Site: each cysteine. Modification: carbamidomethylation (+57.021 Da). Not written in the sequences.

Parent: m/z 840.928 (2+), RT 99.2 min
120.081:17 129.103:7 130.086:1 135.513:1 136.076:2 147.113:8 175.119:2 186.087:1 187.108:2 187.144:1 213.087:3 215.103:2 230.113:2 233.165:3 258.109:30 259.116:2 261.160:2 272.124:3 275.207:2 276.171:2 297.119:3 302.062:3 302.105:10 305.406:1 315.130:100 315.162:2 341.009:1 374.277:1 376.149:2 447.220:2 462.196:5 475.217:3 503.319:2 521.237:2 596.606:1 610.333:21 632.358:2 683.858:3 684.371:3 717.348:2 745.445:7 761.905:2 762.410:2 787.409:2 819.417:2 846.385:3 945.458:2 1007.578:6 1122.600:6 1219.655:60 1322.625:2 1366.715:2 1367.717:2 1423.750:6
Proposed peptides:
1. [Carbamyl]-DVGFPDYVLEEVKK (probable)
PTMs: carbamylation on the N-terminus
Chemical formula: C77H117N17O25
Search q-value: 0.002
Protein: DEAD-box ATP-dependent RNA helicase 20 (RH20, Q9C718)
Protein positions: 103-116
Organism: Arabidopsis thaliana
Observed mass: 1679.841 Da
Stretches of unproven order: Y7-V8
Ions assigned: 120.081 F immonium, 129.103 y1-H2O+, 130.086 y1-NH3+, 136.076 Y immonium, 147.113 y1+, 213.087 internal-PD, 230.113 a2+, 258.109 b2+, 275.207 y2+, 297.119 b3-H2O+, 315.130 b3+, 374.277 y3+, 376.149 internal-PDY, 462.196 b4+, 475.217 internal-PDYV, 503.319 y4+, 610.333 y10++, 632.358 y5+, 683.858 y11++, 717.348 internal-PDYVLE, 745.445 y6+, 761.905 y13++, 762.410 y13++ M+1, 1007.578 y8+, 1122.600 y9+, 1219.655 y10+, 1366.715 y11+, 1367.717 y11+ M+1, 1423.750 y12+

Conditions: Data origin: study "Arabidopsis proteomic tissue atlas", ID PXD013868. The origin of the sample is Arabidopsis thaliana. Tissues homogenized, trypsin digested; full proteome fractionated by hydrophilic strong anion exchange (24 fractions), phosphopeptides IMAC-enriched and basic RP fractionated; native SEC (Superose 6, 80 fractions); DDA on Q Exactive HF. The sample: strain: Columbia-0; genotype: wild type. The protein sample was treated with trypsin for digestion. The instrument was Q Exactive HF, and the fragmentation method was HCD.